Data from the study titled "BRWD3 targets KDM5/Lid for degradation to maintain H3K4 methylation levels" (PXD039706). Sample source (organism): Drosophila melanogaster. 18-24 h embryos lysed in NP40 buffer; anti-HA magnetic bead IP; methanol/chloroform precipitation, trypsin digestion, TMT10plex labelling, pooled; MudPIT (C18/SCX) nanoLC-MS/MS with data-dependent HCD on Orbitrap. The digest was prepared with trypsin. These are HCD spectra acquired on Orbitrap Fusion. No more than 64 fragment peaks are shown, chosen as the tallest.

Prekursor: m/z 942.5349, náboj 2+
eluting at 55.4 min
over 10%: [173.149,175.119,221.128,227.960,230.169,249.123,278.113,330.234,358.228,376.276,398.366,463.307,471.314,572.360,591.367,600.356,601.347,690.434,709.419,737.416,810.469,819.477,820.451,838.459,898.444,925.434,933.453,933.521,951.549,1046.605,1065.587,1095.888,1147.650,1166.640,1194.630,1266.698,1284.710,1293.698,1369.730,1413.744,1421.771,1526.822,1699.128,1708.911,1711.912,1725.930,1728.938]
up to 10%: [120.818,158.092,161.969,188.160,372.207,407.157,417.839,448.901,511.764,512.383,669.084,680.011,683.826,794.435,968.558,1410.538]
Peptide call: (tmt)-QLQ(deam)HTLNEVQSK(tmt)
P(correct): 99%
Calculated mass: 1883.0518 Da
Precursor error: +1.8 ppm
Matched intensity: 65%
Backbone bonds with an ion: 11 of 11
Order not fixed by the main ion series: none
Annotation: y1+ = 376.276; y2+ = 463.307; y3+ = 591.367; y4+ = 690.434; y5+ = 819.477; y6+ = 933.521; y7+ = 1046.605; y8+ = 1147.650; y9+ = 1284.710; y10+ = 1413.744; b1+ = 358.228; b2+ = 471.314; b3+ = 600.356; b4+ = 737.416; b5+ = 838.459; b6+ = 951.549; b7+ = 1065.587; b8+ = 1194.630; b9+ = 1293.698; y9-H2O+ = 1266.698; b5-H2O+ = 820.451; a1+ = 330.234; a3+ = 572.360; a4+ = 709.419; a5+ = 810.469; a8+ = 1166.640; tag ion = 230.169